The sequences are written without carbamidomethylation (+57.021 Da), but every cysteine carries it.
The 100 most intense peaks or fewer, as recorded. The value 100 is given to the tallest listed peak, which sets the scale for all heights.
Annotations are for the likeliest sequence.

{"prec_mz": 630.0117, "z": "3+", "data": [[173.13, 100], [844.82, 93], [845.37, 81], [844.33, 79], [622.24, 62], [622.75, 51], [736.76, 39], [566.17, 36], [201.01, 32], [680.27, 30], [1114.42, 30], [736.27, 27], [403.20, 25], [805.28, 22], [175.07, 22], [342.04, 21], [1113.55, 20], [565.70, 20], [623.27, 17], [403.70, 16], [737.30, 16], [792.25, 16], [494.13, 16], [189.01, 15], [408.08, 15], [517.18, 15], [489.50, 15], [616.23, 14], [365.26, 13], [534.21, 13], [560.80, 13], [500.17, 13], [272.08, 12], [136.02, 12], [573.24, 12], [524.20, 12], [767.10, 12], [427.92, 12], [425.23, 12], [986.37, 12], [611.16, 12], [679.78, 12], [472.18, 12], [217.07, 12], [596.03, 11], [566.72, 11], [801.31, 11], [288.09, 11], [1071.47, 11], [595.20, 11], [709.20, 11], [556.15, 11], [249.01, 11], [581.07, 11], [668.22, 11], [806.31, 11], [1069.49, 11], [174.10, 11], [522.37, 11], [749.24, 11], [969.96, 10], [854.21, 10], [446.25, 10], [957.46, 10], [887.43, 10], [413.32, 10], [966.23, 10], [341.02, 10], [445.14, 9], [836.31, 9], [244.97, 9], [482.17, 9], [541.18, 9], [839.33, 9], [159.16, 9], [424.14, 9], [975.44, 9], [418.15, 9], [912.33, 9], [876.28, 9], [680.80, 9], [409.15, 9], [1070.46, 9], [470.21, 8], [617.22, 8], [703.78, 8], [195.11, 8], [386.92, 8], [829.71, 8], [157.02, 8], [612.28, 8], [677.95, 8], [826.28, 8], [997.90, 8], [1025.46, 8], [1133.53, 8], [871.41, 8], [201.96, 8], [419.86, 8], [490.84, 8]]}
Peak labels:
- 175.07: y1
- 534.21: y4
- 805.28: y6
- 566.17: y9 2+
- 622.24: y10 2+
- 680.27: y11 2+
- 736.76: y12 2+
- 844.82: y14 2+
- 201.01: b2
- 677.95: b12 2+
- 157.02: y1-H2O
- 173.13: a2
- 288.09: y2 or b3
- 517.18: y8 2+ or y4-NH3
- 801.31: y13 2+ or b14 2+
- 806.31: y6 M+1
Candidate sequences:
1. SISELDIPLDRDVFLR: 99%
PTMs: none
Chemical formula: C84H138N22O27
Mass error: +1.6 ppm
Cleavages seen: 8 of 15
From protein: Putative transcriptional regulator (Tery_0202, Q119Y3)
Residues: 10-25
Measured neutral mass: 1887.013 Da
Order taken from the database: S1-I2, S3-E4, P8-D10, R11-D12, V13-L15

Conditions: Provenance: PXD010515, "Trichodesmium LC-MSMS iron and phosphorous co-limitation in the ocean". Source organism: Trichodesmium erythraeum IMS101. Sample conditions: strain: IMS101. The protease here was trypsin. Spectra from Orbitrap Fusion. Fragment m/z values are accurate only to about 0.5.